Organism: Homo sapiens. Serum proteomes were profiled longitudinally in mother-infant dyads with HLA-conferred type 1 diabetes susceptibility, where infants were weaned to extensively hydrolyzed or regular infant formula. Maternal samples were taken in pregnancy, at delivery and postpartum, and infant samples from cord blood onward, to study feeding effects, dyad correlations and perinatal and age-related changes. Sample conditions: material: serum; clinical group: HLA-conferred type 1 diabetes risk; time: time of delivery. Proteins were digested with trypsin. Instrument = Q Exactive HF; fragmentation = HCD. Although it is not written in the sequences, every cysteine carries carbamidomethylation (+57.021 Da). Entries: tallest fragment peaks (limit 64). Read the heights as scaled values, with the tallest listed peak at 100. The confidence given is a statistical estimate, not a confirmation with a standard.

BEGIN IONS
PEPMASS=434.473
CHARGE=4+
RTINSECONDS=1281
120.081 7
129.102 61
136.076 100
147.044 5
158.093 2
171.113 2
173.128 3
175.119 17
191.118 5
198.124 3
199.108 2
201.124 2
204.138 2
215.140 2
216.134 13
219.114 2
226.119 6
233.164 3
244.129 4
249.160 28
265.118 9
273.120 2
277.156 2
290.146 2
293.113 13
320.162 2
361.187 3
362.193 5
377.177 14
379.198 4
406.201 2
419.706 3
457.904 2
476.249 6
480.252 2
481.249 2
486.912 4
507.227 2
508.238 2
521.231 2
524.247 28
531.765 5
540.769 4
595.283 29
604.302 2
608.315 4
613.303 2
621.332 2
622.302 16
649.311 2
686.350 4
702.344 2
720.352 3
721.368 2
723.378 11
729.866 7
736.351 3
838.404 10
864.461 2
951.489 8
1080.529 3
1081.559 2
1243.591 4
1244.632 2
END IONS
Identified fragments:
120.081: imm(F)
136.076: imm(Y)
158.093: y1-NH3
173.128: int(IS-CO)
175.119: y1
191.118: int(AF-CO)
198.124: int(SK-H2O)
201.124: int(IS)
216.134: int(SK)
219.114: int(AF)
244.129: int(DK)
249.160: a2
265.118: int(YE-CO)
273.120: y2-NH3
277.156: b2
290.146: y2
293.113: int(YE)
361.187: int(SKY-H2O)
362.193: y6++
377.177: y3
379.198: int(SKY)
419.706: y7++
457.904: y11+++
476.249: y8++
486.912: y12+++
508.238: int(SKYE)
524.247: y4
531.765: y9-H2O++
540.769: y9++
595.283: y5
622.302: y10++
686.350: y11++
723.378: y6
729.866: y12++
838.404: y7
951.489: y8
1080.529: y9
1243.591: y10
Candidate peptides:
1. YISKYELDKAFSDR (prob. 0.99)
Modified residues: none; Calculated mass: 1733.8625 Da; Share of listed intensity explained: 76%; Source protein: Complement C3 (C3, P01024); Position in protein: 1428-1441; Neutral mass: 1733.863 Da; Residues whose order the peaks leave open: Y1-I2